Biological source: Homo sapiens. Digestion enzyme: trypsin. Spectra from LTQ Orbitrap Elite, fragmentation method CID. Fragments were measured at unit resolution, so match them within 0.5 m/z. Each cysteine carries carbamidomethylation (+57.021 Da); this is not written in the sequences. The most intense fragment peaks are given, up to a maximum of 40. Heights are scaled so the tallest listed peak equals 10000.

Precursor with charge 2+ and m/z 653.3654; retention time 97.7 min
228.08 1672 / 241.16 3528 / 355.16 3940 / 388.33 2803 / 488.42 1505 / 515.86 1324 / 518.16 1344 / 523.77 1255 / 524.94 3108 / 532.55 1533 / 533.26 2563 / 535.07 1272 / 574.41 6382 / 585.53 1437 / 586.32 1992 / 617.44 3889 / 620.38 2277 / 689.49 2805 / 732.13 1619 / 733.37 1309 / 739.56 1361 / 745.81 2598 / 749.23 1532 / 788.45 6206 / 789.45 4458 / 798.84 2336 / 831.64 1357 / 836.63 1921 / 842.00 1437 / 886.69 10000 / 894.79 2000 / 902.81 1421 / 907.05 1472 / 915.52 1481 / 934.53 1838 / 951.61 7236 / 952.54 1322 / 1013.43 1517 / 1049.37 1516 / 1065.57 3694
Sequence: [+27.9949]-VLNYVDWIKK
Match confidence: 90%
Mods: formylation on the N-terminus | Explained intensity: 47% | Protein: Complement C1r subcomponent (C1R, P00736) | Residues: 690-699 | Species: Homo sapiens | Observed mass: 1304.716 Da
Fragment assignments: 388.33 (y3 +IKK) | 574.41 (y4 +W) | 689.49 (y5 +D) | 788.45 (y6 +V) | 951.61 (y7 +Y) | 1065.57 (y8 +N) | 533.26 (y8^2) | 241.16 (b2 +[+27.9949]-VL) | 355.16 (b3 +N) | 518.16 (b4 +Y) | 617.44 (b5 +V) | 934.53 (y7-NH3) | 1013.43 (b8-H2O) | 952.54 (y7+i)